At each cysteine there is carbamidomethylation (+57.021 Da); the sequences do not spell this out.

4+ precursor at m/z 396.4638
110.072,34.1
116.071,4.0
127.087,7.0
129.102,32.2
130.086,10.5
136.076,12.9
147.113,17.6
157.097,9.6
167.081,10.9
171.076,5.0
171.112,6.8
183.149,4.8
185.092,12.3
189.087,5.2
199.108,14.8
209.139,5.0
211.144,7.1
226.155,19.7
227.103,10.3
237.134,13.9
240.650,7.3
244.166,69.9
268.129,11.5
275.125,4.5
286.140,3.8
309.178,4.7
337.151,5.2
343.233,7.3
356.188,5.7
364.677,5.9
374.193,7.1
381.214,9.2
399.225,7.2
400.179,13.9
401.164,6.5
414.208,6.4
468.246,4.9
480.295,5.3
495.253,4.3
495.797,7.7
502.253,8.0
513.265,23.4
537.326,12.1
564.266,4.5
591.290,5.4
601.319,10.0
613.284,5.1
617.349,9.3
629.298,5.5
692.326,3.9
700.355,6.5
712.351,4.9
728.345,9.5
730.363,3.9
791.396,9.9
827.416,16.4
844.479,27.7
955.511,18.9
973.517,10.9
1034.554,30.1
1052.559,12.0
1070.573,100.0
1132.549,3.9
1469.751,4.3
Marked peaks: 147.11 -> y1, 244.17 -> y2, 343.23 -> y3, 480.30 -> y4, 240.65 -> y4++, 617.35 -> y5, 309.18 -> y5++, 844.48 -> y7, 973.52 -> y8, 1070.57 -> y9, 1469.75 -> y13, 211.14 -> b2, 399.23 -> b4, 513.27 -> b5, 414.21 -> b11+++, 129.10 -> y1-H2O, 130.09 -> y1-NH3, 226.16 -> y2-H2O, 955.51 -> y8-H2O, 1052.56 -> y9-H2O, 381.21 -> b4-H2O, 495.25 -> b5-H2O, 183.15 -> a2, 157.10 -> int(PS-CO), 167.08 -> int(PS-H2O), 171.08 -> int(ST-H2O), 185.09 -> int(PS), 189.09 -> int(ST), 199.11 -> int(PE-CO), 209.14 -> int(HV-CO), 227.10 -> int(PE), 237.13 -> int(HV), 268.13 -> int(PST-H2O), 275.13 -> int(HH), 286.14 -> int(PST), 374.19 -> int(HHV), 502.25 -> int(VQHH), 591.29 -> int(PEVQH), 728.35 -> int(PEVQHH), 110.07 -> Imm-H
Candidate peptides:
- IPSTNPEVQHHVPK, probability 99%
PTMs: none
Calculated monoisotopic mass: 1581.8263 Da
Bonds covered: 11 of 13
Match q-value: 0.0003

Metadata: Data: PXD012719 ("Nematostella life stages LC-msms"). The sample was sourced from Nematostella vectensis. Proteolysis: trypsin. Recorded on Q Exactive. Fragment m/z values are singly charged equivalents where a charge could be assigned, and as recorded otherwise.